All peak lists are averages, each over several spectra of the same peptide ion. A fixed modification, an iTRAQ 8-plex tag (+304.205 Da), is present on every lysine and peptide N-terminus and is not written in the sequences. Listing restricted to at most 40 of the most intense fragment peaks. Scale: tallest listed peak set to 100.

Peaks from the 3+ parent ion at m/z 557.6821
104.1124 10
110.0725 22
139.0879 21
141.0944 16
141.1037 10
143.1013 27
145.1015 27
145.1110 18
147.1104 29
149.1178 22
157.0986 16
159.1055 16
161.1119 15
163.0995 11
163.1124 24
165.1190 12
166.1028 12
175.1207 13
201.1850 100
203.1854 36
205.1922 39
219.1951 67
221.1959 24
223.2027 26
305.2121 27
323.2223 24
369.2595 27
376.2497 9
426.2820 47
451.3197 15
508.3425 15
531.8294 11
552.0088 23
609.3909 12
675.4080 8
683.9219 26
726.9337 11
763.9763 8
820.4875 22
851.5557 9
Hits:
1) KNPNTGK (0.99)
Modified residues: only the fixed ones
Calculated mass: 1670.0243 Da
Matched intensity: 23%
Bonds covered: 5 of 6
Protein: Isocitrate dehydrogenase [NADP] (icd, P08200)
Residues: 267-273
Taxon: Escherichia coli
Residues the ladder does not order: P3-N4
Peak assignments:
104.1124 10 ?
110.0725 22 ?
139.0879 21 ?
141.0944 16 ?
141.1037 10 ?
143.1013 27 ?
145.1015 27 ?
145.1110 18 ?
147.1104 29 ?
149.1178 22 ?
157.0986 16 ?
159.1055 16 ?
161.1119 15 ?
163.0995 11 ?
163.1124 24 ?
165.1190 12 ?
166.1028 12 ?
175.1207 13 ?
201.1850 100 ?
203.1854 36 ?
205.1922 39 ?
219.1951 67 ?
221.1959 24 ?
223.2027 26 ?
305.2121 27 intact tag
323.2223 24 ?
369.2595 27 b1^2
376.2497 9 ?
426.2820 47 b2^2
451.3197 15 y1
508.3425 15 y2
531.8294 11 b4^2
552.0088 23 parent-NH3^3
609.3909 12 y3
675.4080 8 ?
683.9219 26 ?
726.9337 11 ?
763.9763 8 ?
820.4875 22 y5
851.5557 9 b2

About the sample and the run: Sample from Escherichia coli. Tandem mass spectra were obtained by HCD.